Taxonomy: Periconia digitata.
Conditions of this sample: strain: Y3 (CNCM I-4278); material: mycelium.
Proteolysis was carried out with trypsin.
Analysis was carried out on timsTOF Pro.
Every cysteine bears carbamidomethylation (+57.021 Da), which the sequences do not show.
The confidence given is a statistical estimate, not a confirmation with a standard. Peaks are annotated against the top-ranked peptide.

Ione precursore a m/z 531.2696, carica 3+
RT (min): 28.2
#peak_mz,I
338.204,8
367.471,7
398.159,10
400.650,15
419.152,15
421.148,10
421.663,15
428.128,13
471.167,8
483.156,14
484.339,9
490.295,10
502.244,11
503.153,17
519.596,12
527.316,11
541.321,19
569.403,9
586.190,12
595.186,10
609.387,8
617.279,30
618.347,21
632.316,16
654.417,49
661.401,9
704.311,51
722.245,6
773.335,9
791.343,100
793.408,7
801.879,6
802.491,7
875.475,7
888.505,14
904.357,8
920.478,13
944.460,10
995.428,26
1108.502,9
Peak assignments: {"y7+": 791.343, "y6+": 704.311, "b6+": 654.417, "y5+": 617.279, "y9+": 995.428, "b8+": 888.505, "y4+": 502.244, "y7-H2O+": 773.335, "y10+": 1108.502, "int(DEEP)": 471.167}
ID: KLEIIGFSSDEEPK
Confidence in the match: 99%
Modified residues: none
Elemental formula: C71H114N16O25
Calculated mass: 1590.8141 Da
Explained intensity: 48%
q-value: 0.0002
From protein: Uncharacterized protein (PDIGIT_LOCUS8330, A0A9W4UFI3)
Residues: 111-124
Observed mass: 1590.787 Da
Stretches of unproven order: K1-I4, E11-K14